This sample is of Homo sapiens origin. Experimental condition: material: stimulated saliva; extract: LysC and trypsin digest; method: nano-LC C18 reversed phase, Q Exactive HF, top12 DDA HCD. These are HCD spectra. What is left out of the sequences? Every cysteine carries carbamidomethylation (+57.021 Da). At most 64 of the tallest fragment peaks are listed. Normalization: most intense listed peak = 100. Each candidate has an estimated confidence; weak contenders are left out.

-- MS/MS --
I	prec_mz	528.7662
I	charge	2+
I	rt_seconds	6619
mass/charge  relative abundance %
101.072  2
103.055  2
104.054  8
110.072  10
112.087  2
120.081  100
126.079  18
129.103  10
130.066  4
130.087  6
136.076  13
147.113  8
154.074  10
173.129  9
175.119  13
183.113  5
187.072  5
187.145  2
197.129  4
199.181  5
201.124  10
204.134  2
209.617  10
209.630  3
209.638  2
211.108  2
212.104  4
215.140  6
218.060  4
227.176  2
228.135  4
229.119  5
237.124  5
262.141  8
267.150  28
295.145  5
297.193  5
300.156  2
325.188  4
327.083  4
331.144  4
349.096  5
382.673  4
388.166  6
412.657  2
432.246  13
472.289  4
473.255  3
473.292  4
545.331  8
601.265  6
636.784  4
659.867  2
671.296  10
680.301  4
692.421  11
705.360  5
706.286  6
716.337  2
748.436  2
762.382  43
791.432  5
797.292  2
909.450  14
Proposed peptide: FFGCIGIDK
How sure: very high
Next best: n/a
Mass error: +6.5 ppm | Matched intensity: 53% | Bonds covered: 7 of 8
Explained peaks:
120.08 Imm-F
129.10 y1-H2O
130.09 y1-NH3
147.11 y1
201.12 int ID-CO
218.06 int GC
229.12 int ID
262.14 y2
267.15 a2
295.15 b2
331.14 int GCI
388.17 int GCIG
432.25 y4
545.33 y5
705.36 y6
762.38 y7
909.45 y8